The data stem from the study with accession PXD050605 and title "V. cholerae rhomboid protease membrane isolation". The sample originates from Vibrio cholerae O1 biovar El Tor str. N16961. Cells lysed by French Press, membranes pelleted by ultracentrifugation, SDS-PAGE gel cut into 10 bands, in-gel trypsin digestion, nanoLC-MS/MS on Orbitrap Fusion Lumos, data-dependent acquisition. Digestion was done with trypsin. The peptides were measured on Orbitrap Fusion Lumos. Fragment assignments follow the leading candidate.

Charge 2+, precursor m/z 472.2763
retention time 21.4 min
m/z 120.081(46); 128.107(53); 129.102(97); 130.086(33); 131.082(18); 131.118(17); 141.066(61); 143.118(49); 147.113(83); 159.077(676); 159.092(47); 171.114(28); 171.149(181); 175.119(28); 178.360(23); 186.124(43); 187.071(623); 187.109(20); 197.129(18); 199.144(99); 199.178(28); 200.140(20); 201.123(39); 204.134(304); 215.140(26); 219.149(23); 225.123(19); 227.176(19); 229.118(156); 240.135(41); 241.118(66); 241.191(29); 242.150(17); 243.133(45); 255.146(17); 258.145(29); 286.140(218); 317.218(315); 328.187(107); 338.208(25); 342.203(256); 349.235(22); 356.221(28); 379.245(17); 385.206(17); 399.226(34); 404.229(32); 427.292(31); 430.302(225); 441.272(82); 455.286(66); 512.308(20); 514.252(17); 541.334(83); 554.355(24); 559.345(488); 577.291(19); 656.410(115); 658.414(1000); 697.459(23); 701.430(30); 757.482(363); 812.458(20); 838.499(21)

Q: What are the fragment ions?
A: 658.41 is y6 | 159.08 is a2 | 187.07 is b2 | 559.35 is y5 | 757.48 is y7 | 317.22 is y3 | 204.13 is y2 | 342.20 is VEL internal | 430.30 is y4 | 286.14 is b3 | 171.15 is VV-CO internal | 229.12 is VE internal | 328.19 is VVE internal | 199.14 is VV internal | 129.10 is y1-H2O | 147.11 is y1 | 541.33 is y5-H2O | 441.27 is VVEL internal | 455.29 is VELL internal | 143.12 is AV-CO internal | 243.13 is EL internal | 186.12 is y2-H2O | 201.12 is VE-CO internal | 399.23 is AVVE internal | 130.09 is y1-NH3 | 258.15 is a3 | 171.11 is AV internal | 356.22 is ELL internal | 199.18 is LL-CO internal | 215.14 is EL-CO internal | 338.21 is ELL-H2O internal | 187.11 is y2-NH3 | 225.12 is EL-H2O internal | 227.18 is LL internal | 379.25 is y7^2 | 514.25 is b5 | 385.21 is b4

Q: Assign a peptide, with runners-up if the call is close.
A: DAVVELLGK (prob. 99%)

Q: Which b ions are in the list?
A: b2, b3, b4 and b5.